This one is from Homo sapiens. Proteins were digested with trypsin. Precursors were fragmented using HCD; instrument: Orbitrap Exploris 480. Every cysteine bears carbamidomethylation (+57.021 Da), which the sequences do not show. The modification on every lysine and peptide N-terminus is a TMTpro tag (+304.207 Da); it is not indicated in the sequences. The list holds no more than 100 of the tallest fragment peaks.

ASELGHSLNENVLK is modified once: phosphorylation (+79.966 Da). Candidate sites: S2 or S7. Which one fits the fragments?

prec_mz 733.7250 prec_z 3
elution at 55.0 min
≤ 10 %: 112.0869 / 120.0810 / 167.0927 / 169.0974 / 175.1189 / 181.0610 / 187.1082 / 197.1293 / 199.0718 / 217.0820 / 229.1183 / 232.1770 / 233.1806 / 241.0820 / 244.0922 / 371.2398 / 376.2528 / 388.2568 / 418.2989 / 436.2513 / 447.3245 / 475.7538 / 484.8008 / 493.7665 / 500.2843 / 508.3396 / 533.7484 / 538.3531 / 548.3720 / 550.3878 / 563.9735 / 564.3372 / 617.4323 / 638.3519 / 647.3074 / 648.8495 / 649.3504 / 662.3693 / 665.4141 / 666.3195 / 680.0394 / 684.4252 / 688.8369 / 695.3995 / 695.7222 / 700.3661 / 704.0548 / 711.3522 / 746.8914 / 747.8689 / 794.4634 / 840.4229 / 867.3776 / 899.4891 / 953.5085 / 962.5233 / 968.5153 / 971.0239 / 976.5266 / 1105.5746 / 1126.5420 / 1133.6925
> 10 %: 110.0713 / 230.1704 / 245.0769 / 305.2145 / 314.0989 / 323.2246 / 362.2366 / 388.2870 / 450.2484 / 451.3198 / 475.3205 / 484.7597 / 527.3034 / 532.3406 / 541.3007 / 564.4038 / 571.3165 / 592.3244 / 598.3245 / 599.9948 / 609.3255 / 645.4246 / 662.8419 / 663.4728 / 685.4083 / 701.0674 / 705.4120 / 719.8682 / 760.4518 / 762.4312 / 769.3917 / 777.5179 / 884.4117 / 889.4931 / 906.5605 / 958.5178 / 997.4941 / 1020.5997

Checked against b3 at 592.3244, b4 at 705.4120 and b5 at 762.4312: S7 fits, no fit for S2. So it is S7: ASELGHS(ph)LNENVLK.

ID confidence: 99%
Labelled peaks: y1 451.32 | y2 564.40 | y3 663.47 | y4 777.52 | y5 906.56 | y6 1020.60 | y7 1133.69 | b1 376.25 | b3 592.32 | b4 705.41 | b5 762.43 | b6 899.49 | b6^2 450.25 | b7^2 533.75 | b9^2 647.31 | b7-H3PO4 968.52 | b7-H3PO4^2 484.76 | b8-H3PO4^2 541.30 | b9-H3PO4^2 598.32 | b10-H3PO4^2 662.84 | b11-H3PO4^2 719.87 | p-H3PO4^3 701.07 | internal SE-H2O 199.07 | internal SE 217.08 | internal NE 244.09 | H immonium 110.07 | intact tag 305.21